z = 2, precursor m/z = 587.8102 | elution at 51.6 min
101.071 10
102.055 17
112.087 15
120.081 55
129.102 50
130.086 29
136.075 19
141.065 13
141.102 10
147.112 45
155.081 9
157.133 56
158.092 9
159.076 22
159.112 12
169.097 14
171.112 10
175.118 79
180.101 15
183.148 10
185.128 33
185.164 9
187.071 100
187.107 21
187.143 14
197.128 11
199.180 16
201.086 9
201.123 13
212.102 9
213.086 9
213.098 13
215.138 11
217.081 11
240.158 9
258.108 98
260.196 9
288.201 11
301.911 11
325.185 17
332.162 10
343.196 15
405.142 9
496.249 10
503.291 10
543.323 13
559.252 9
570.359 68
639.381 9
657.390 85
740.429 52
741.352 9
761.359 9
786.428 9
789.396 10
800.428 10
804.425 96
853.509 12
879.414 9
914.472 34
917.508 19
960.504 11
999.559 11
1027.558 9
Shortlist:
#1 GEAIM[Oxidation]SPGGLVK: 0.99
Modifications: oxidation on M5
Error: -0.4 ppm
Matched intensity: 50%
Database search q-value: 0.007
Observed mass: 1173.606 Da
Order not shown by the fragments: G1-E2, P7-V11
Ions assigned:
ion	m/z
b2	187.07
b3	258.11
y8	804.43
y7	657.39
y6	570.36
y8-CH4SO	740.43
y1-H2O	129.10
y1	147.11
y1-NH3	130.09
a2	159.08
y9	917.51
internal PGGL	325.19
immonium E	102.06
y9-CH4SO	853.51
internal AIM[Oxidation]	332.16
y7-H2O	639.38
internal PGG	212.10

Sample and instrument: The enzyme used for digestion was trypsin. Which instrument? Q Exactive HF.